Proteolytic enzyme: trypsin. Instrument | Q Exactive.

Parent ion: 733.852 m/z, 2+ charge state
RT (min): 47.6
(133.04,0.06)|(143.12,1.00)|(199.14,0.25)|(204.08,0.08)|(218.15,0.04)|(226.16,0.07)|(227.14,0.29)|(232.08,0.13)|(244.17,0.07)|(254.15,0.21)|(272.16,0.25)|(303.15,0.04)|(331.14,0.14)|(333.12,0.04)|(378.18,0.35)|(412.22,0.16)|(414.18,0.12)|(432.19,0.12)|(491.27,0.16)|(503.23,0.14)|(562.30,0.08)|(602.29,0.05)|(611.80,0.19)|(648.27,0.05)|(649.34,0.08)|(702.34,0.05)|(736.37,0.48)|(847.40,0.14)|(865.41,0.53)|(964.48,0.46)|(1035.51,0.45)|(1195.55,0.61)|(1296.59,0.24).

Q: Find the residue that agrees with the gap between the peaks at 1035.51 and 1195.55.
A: The gap equals 160.04 and corresponds to cysteine (C) with carbamidomethylation, which has a residue mass of 160.03.

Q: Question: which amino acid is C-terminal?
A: K, lysine.

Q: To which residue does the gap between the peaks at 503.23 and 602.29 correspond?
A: The spacing of 99.06 matches valine (V), whose residue mass is 99.07.

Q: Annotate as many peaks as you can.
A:
mz,ion
133.04,immonium C(cam)
143.12,a1
204.08,int. C[Carbamidomethyl]A-CO
218.15,y2
232.08,int. C[Carbamidomethyl]A
244.17,a2
254.15,b2-H2O
272.16,b2
331.14,int. C[Carbamidomethyl]AV
333.12,int. TC[Carbamidomethyl]A
378.18,y3
414.18,b3-H2O
432.19,b3
491.27,y4
503.23,b4
562.30,y5
602.29,b5
649.34,y6
736.37,y7
847.40,y8-H2O
865.41,y8
964.48,y9
1035.51,y10
1195.55,y11
1296.59,y12

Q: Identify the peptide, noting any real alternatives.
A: {"[Carbamidomethyl]-LTC[Carbamidomethyl]AVESSALC[Carbamidomethyl]AK": 0.85, "another sequence or form": 0.15}